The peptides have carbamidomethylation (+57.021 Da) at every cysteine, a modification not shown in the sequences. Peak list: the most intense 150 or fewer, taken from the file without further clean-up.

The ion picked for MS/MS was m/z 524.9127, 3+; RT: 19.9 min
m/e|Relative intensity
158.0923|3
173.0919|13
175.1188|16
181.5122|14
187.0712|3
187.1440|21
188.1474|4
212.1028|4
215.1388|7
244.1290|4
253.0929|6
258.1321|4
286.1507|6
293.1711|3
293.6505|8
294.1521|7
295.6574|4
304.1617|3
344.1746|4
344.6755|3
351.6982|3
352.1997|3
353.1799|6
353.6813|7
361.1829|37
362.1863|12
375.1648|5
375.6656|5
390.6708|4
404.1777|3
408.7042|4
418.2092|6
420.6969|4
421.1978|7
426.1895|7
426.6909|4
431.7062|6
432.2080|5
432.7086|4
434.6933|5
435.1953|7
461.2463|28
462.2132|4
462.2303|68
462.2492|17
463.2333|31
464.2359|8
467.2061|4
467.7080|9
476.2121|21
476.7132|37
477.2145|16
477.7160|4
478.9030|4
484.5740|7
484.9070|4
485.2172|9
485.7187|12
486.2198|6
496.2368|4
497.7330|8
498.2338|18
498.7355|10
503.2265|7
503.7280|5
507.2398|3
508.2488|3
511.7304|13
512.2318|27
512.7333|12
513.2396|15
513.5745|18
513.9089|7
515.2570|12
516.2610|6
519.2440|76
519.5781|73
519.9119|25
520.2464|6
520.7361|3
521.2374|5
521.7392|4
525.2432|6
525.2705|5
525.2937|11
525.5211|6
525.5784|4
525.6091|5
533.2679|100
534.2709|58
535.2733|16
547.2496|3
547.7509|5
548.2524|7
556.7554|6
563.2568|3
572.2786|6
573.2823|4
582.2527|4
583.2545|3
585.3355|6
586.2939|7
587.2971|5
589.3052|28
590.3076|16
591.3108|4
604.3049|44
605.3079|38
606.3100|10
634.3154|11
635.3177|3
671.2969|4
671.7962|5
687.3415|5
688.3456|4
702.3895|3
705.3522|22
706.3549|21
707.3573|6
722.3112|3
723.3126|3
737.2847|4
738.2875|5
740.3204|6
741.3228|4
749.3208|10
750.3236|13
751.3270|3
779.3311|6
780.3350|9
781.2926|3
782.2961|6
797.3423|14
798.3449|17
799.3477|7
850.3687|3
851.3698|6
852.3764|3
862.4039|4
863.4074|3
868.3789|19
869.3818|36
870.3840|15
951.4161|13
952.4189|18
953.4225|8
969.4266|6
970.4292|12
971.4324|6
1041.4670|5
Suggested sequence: TLDHDGTGATAATGER
Est. probability: 0.99
Lower-ranked matches: n/a
Mods: none
Monoisotopic mass: 1571.7176 Da
Precursor mass error: -0.8 ppm
Matched intensity: 40%
From protein: Uncharacterized protein (CHLRE_07g319001v5, A0A2K3DIX4)
Residues whose order the peaks leave open: T1-L2, D3-D5, G6-T7
Peak annotations:
175.12: y1 +R
304.16: y2 +E
361.18: y3 +G
462.23: y4 +T
533.27: y5 +A
604.30: y6 +A
705.35: y7 +T
353.18: y7^2+
215.14: b2 +TL
582.25: b5 +DHD
740.32: b7 +GT
797.34: b8 +G
868.38: b9 +A
434.69: b9^2+
969.43: b10 +T
485.22: b10^2+
520.74: b11^2+ +A
158.09: y1-NH3
286.15: y2-H2O
515.26: y5-H2O
258.13: y5-H2O^2+
586.29: y6-H2O
293.65: y6-H2O^2+
687.34: y7-H2O
344.17: y7-H2O^2+
722.31: b7-H2O
779.33: b8-H2O
850.37: b9-H2O
951.42: b10-H2O
476.21: b10-H2O^2+
511.73: b11-H2O^2+
547.25: b12-H2O^2+
187.14: a2
173.09: int. AT
187.07: int. GE
244.13: int. ATA
253.09: int. DH
188.15: a2 isotope
344.68: y7-H2O^2+ isotope
362.19: y3 isotope
463.23: y4 isotope
464.24: y4 2nd isotope
516.26: y5-H2O isotope
534.27: y5 isotope
535.27: y5 2nd isotope
587.30: y6-H2O isotope
688.35: y7-H2O isotope
741.32: b7 isotope

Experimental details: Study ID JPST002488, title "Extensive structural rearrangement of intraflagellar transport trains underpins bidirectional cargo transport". The biological material was derived from Chlamydomonas reinhardtii. Proteolysis was carried out with trypsin. The peptides were measured on Orbitrap Eclipse.